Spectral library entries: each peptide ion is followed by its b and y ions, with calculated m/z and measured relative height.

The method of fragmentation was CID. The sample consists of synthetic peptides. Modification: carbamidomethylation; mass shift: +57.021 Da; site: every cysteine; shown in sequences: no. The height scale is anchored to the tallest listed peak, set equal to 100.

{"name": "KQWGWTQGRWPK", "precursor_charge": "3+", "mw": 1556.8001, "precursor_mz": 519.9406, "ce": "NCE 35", "mz": [147.113,222.124,244.166,257.161,322.187,386.217,394.198,430.245,436.741,443.240,458.227,486.738,500.262,529.780,558.291,586.346,643.367,651.331,657.828,686.341,706.355,715.360,771.426,787.389,872.474,915.447,972.469,1058.553,1115.574,1314.649], "intensity": [1,3,4,4,1,6,6,8,11,5,8,7,25,3,18,4,22,55,8,9,17,100,5,2,3,1,1,1,1,1], "annotation": ["y1","b3++","y2","b2","y5++","y6++","b6++","y3","y7++","b3","b7++","b8++","b4","y8++","y9++","y4","y5","y10++","b10++","b5","b11++","y11++","y6","b6","y7","b7","b8","y8","y9","b10"]}

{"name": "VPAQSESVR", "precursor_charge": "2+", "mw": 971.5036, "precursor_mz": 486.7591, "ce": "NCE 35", "mz": [175.119,197.128,268.166,274.187,289.151,353.180,361.219,388.698,396.224,437.225,483.256,490.262,577.294,612.299,699.331,705.353,776.390,798.399,873.442], "intensity": [1,3,1,1,1,1,3,1,2,100,1,1,11,1,1,7,15,1,3], "annotation": ["y1","b2","b3","y2","y5++","y6++","y3","y7++","b4","y8++","b5","y4","y5","b6","b7","y6","y7","b8","y8"]}

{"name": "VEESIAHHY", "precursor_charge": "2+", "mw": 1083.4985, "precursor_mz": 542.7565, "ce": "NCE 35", "mz": [182.081,229.118,264.122,319.140,358.161,364.180,383.690,428.701,445.193,452.220,456.199,493.222,527.236,558.277,629.314,640.320,727.352,766.373,856.395,903.432,985.437], "intensity": [7,50,1,26,13,2,2,47,9,56,22,39,57,6,4,25,58,9,100,11,9], "annotation": ["y1","b2","y4++","y2","b3","y6++","b7++","y7++","b4","b8++","y3","y8++","y4","b5","b6","y5","y6","b7","y7","b8","y8"]}

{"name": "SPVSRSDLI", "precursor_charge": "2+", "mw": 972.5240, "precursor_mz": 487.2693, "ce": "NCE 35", "mz": [185.092,245.186,264.150,284.160,302.177,307.666,345.693,360.213,365.180,371.193,395.227,421.722,443.753,447.245,527.294,603.346,614.326,690.378,729.353,789.446,842.437,886.499], "intensity": [10,10,1,14,1,1,1,1,18,5,21,100,58,5,14,11,6,66,30,41,86,1], "annotation": ["b2","y2","b5++","b3","y5++","b6++","y6++","y3","b7++","b4","y7++","b8++","y8++","y4","b5","y5","b6","y6","b7","y7","b8","y8"]}

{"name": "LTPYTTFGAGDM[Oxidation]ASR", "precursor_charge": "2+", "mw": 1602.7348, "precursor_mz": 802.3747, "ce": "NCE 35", "mz": [262.151,312.192,333.188,362.158,464.203,475.255,480.223,565.251,576.303,595.250,646.782,652.272,677.350,695.309,723.309,745.833,780.331,824.419,881.440,927.399,952.477,1009.499,1028.447,1124.526,1129.494,1271.561,1292.558,1342.598,1389.610,1429.630], "intensity": [1,1,1,1,1,1,2,1,2,2,6,10,2,100,5,5,29,3,1,5,4,2,5,2,6,1,1,1,5,1], "annotation": ["y2","b3","y3","y7++","y9++","b4","y4","y11++","b5","y5","y12++","y6","b6","y13++","y7","y14++","y8","b7","b8","y9","b9","b10","y10","b11","y11","b12","y12","b13","y13","b14"]}

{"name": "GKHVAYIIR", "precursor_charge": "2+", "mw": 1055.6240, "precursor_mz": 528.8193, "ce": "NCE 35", "mz": [175.119,186.124,211.629,247.148,288.203,318.197,323.183,385.221,401.287,422.251,436.261,441.763,493.288,500.309,564.350,635.388,656.352,734.456,769.436,871.515,882.520], "intensity": [5,6,1,1,4,1,3,3,5,13,100,4,16,12,8,30,6,26,2,17,5], "annotation": ["y1","b2","b4++","b5++","y2","y5++","b3","b7++","y3","b4","y7++","b8++","b5","y8++","y4","y5","b6","y6","b7","y7","b8"]}

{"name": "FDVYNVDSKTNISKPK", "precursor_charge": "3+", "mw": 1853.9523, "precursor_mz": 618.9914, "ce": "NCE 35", "mz": [186.634,230.150,244.166,263.103,286.692,343.713,362.171,372.261,394.237,458.285,459.293,501.801,525.234,559.314,572.377,585.277,608.848,639.277,642.299,665.870,686.420,698.841,738.346,742.357,747.402,787.467,796.936,806.404,853.373,854.449,854.931,915.562,940.405,1002.594,1068.500,1117.621,1169.547,1216.690,1283.590,1396.674,1483.706,1611.801], "intensity": [1,1,5,22,1,1,13,2,2,2,14,16,7,46,11,4,26,4,5,79,7,6,28,2,100,12,99,4,4,53,53,1,1,2,1,1,1,1,1,1,1,1], "annotation": ["y3++","y4++","y2","b2","y5++","y6++","b3","y3","y7++","y8++","y4","y9++","b4","y10++","y5","b10++","y11++","b5","b11++","y12++","y6","b12++","b6","b13++","y13++","y7","y14++","b14++","b7","y15++","b15++","y8","b8","y9","b9","y10","b10","y11","b11","b12","b13","b14"]}

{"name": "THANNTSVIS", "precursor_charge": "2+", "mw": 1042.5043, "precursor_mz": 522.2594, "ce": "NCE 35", "mz": [219.134,239.114,269.622,310.151,318.202,320.146,363.662,405.234,413.196,424.194,469.738,471.736,506.282,538.237,620.325,639.284,726.317,734.368,805.405,825.385,938.469], "intensity": [11,1,1,1,1,1,1,1,22,1,100,1,1,1,1,2,3,1,1,46,2], "annotation": ["y2","b2","b5++","b3","y3","b6++","b7++","y4","b8++","b4","b9++","y9++","y5","b5","y6","b6","b7","y7","y8","b8","b9"]}

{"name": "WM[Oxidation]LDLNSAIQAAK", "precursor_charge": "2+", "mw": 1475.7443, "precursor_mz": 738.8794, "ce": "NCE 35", "mz": [218.150,289.187,301.187,334.122,417.246,447.206,458.267,530.330,562.233,572.322,601.367,645.840,675.317,688.399,789.360,802.442,876.392,915.526,947.429,1030.553,1060.513,1143.637,1188.572,1259.609,1290.672,1330.646], "intensity": [2,9,1,29,15,9,1,13,12,1,11,5,12,25,7,52,3,29,3,42,7,100,4,3,4,8], "annotation": ["y2","y3","y6++","b2","y4","b3","y9++","y5","b4","y11++","y6","y12++","b5","y7","b6","y8","b7","y9","b8","y10","b9","y11","b10","b11","y12","b12"]}

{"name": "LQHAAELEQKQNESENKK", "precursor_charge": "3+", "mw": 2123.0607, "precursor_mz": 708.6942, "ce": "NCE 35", "mz": [242.150,275.208,379.209,382.208,389.251,424.709,450.246,488.738,510.759,518.293,521.283,552.786,605.325,616.815,638.836,650.326,681.336,695.857,734.368,737.878,760.379,763.410,802.400,803.895,837.918,848.411,868.416,873.437,892.452,941.966,976.469,989.485,1020.511,1104.564,1148.606,1519.750,1603.792], "intensity": [3,1,5,1,1,1,3,1,1,1,1,6,2,7,4,3,3,5,2,2,2,2,6,1,27,3,3,34,5,100,3,5,3,2,1,1,1], "annotation": ["b2","y2","b3","b7++","y3","y7++","b4","y8++","b9++","y4","b5","y9++","y5","y10++","b11++","b6","y11++","b12++","y6","y12++","b13++","b7","y13++","b14++","y14++","y7","b15++","y15++","b8","y16++","y8","b17++","b9","y9","b10","b13","y13"]}

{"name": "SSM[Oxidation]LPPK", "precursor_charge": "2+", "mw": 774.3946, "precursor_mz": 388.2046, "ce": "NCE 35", "mz": [147.113,175.071,244.166,301.173,322.107,341.218,435.191,454.302,532.244,601.338,629.296,688.370], "intensity": [14,22,20,24,28,100,55,45,16,39,9,3], "annotation": ["y1","b2","y2","y5++","b3","y3","b4","y4","b5","y5","b6","y6"]}

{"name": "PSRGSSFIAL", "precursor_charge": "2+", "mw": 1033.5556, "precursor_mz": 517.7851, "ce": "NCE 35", "mz": [185.092,203.139,243.127,286.643,316.223,341.193,360.177,416.719,425.743,452.238,463.292,469.259,485.247,550.324,572.279,637.356,694.377,719.347,832.431,850.478,903.468,937.510], "intensity": [2,15,1,1,2,2,9,48,1,100,1,1,4,1,2,1,1,24,44,1,10,1], "annotation": ["b2","y2","b5++","b6++","y3","b3","b7++","b8++","y8++","b9++","y4","y9++","b5","y5","b6","y6","y7","b7","b8","y8","b9","y9"]}